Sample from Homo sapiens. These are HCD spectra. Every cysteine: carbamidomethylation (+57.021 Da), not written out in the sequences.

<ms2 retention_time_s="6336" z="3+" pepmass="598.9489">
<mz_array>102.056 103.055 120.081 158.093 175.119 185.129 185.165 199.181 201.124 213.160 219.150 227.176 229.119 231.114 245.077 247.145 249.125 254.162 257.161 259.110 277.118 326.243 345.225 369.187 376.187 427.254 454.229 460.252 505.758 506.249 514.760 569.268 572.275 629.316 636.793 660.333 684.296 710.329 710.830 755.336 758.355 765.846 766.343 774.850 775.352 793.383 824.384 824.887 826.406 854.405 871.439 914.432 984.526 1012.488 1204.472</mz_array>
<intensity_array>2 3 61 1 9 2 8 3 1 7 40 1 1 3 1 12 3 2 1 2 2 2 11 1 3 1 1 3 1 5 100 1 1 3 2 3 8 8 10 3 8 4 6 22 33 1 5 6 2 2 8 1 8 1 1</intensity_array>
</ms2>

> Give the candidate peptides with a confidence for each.
#1 FVEFEDPRDAEDAVR, almost certain, 99%

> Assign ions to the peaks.
175.12 (y1) | 345.23 (y3) | 460.25 (y4) | 660.33 (y6) | 775.35 (y7) | 514.76 (y9^2) | 572.28 (y10^2) | 636.79 (y11^2) | 710.33 (y12^2) | 774.85 (y13^2) | 824.38 (y14^2) | 247.15 (b2) | 376.19 (b3) | 158.09 (y1-NH3) | 257.16 (y2-NH3) | 914.43 (y8-NH3) | 505.76 (y9-H2O^2) | 506.25 (y9-NH3^2) | 765.85 (y13-H2O^2) | 766.34 (y13-NH3^2) | 219.15 (a2) | 201.12 (VE-CO internal) | 229.12 (VE internal) | 245.08 (ED internal) | 249.13 (EF-CO internal) | 254.16 (PR internal) | 259.11 (EF-H2O internal) | 277.12 (EF internal) | 369.19 (DPR internal) | 569.27 (PRDAE internal) | 684.30 (PRDAED internal) | 102.06 (Imm-E) | 120.08 (Imm-F) | 710.83 (y12^2 M+1) | 824.89 (y14^2 M+1)

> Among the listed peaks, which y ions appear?
y1, y3, y4, y6, y7, y9, y10, y11, y12, y13 and y14.

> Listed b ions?
b2 and b3.